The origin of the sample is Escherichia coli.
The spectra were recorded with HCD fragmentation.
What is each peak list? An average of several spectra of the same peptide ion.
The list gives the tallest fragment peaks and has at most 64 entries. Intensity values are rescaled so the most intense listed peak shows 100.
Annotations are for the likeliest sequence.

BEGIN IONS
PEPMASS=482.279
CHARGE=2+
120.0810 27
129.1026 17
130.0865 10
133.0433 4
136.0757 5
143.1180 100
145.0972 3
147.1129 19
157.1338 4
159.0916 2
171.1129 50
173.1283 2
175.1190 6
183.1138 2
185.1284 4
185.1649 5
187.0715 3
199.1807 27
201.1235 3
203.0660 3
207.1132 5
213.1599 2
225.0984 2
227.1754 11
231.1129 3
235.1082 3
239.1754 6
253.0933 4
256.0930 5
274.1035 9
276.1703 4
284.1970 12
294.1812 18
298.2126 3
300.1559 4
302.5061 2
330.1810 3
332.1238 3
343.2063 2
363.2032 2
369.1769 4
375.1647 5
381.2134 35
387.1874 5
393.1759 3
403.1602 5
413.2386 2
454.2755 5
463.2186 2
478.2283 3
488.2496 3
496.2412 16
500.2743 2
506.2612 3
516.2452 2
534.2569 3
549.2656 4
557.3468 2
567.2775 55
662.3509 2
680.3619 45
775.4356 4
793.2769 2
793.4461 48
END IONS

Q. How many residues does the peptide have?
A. 9 residues.

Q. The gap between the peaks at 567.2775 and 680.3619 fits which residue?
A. Subtraction gives 113.0844, which matches the residue mass of leucine or isoleucine (L/I) (113.0841).

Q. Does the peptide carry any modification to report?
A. No, none.

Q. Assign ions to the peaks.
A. 120.08 (immonium F), 129.10 (y1-H2O), 130.09 (y1-NH3), 143.12 (a2), 147.11 (y1), 157.13 (int(LA-CO)), 171.11 (b2), 185.13 (int(LA)), 185.16 (int(VL-CO)), 187.07 (int(AD)), 199.18 (int(LL-CO)), 203.07 (int(DS)), 207.11 (int(SF-CO)), 213.16 (int(VL)), 227.18 (int(LL)), 235.11 (int(SF)), 256.09 (int(ADS-H2O)), 274.10 (int(ADS)), 276.17 (y2-H2O), 284.20 (b3), 294.18 (y2), 298.21 (int(LLA)), 300.16 (int(LAD)), 363.20 (y3-H2O), 381.21 (y3), 387.19 (int(LADS)), 413.24 (int(LLAD)), 478.23 (y4-H2O), 496.24 (y4), 549.27 (y5-H2O), 567.28 (y5), 662.35 (y6-H2O), 680.36 (y6), 775.44 (y7-H2O), 793.45 (y7)

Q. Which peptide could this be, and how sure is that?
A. AVLLADSFK
Confidence: 99%
Other candidates: -

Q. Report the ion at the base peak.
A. m/z 143.1180: a2, the first 2 residues (AV), charge 1+, minus CO.